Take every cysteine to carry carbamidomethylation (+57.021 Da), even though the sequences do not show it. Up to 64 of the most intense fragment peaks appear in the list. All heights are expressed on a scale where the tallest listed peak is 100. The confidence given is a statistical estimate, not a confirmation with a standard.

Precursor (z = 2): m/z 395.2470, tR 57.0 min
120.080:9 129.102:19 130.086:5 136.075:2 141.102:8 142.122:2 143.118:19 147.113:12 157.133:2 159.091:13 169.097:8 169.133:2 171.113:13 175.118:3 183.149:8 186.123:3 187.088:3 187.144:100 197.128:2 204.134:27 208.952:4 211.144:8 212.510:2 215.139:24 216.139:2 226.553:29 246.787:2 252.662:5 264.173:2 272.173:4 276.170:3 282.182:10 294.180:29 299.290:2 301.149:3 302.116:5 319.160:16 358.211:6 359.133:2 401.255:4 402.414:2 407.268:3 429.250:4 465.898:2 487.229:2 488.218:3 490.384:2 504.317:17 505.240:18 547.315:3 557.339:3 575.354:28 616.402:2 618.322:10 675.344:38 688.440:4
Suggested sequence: TLAPIFK - 0.99
PTMs: none
Chemical formula: C39H64N8O9
Mass error: -0.2 ppm
Source protein: Uncharacterized protein (CBS1_07155, A0AAE5XCQ6)
Protein's organism: Fervidobacterium changbaicum
Neutral mass: 788.479 Da
Interpreted peaks:
147.11  y(1) +K
294.18  y(2) +F
407.27  y(3) +I
504.32  y(4) +P
252.66  y(4) 2+
575.35  y(5) +A
688.44  y(6) +L
215.14  b(2) +TL
129.10  y(1)-H2O
130.09  y(1)-NH3
276.17  y(2)-H2O
197.13  b(2)-H2O
187.14  a(2)
141.10  internal AP-CO
169.10  internal AP
183.15  internal PI-CO
211.14  internal PI
282.18  internal LAP
358.21  internal PIF
429.25  internal APIF
120.08  imm F

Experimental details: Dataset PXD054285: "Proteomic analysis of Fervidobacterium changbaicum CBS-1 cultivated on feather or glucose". The sample derives from Fervidobacterium changbaicum. Comparative shotgun proteomics of the thermophilic bacterium Fervidobacterium changbaicum CBS-1 grown anaerobically on chicken feather or glucose as sole carbon source. Cellular proteome and exoproteome were analysed to find enzymes involved in feather keratin degradation. Experimental condition: strain: CBS-1; genome: CP026721. The proteins were cleaved with trypsin. Instrument: Orbitrap Exploris 480.